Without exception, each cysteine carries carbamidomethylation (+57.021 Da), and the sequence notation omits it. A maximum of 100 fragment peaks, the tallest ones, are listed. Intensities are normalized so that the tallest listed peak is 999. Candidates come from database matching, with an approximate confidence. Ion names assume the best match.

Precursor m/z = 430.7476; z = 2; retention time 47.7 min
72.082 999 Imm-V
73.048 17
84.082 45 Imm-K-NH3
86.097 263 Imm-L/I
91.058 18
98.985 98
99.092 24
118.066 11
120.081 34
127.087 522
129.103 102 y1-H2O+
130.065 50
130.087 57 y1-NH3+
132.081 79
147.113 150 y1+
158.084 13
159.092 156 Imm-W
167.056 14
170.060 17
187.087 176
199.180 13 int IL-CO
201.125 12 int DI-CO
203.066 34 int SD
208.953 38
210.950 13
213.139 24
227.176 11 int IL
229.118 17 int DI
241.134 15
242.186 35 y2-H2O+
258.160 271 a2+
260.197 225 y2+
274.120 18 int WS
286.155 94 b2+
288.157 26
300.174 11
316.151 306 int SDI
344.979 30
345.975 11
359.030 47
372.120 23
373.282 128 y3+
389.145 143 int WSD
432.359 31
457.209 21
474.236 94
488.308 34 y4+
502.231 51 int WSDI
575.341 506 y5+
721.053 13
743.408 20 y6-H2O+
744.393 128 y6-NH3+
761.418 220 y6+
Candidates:
- VWSDILK (confidence 99%)
Modified residues: none; Error: +0.3 ppm; Explained intensity: 73%; Bond coverage: 6 of 6; Source protein: Adenylate kinase (ADK1, Q5A4Q1); Residues: 238-244; Organism: Candida albicans; Precursor neutral mass: 859.481 Da; Order taken from the database: none

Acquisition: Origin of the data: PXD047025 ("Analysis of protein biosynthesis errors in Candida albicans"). The sample originates from Candida albicans. Recorded for this sample: strain: T0; genotype: wild type; material: cells; medium: YPD; time: exponential phase (OD 1.0-1.5). Digestion of the proteins employed trypsin. Measured on Q Exactive.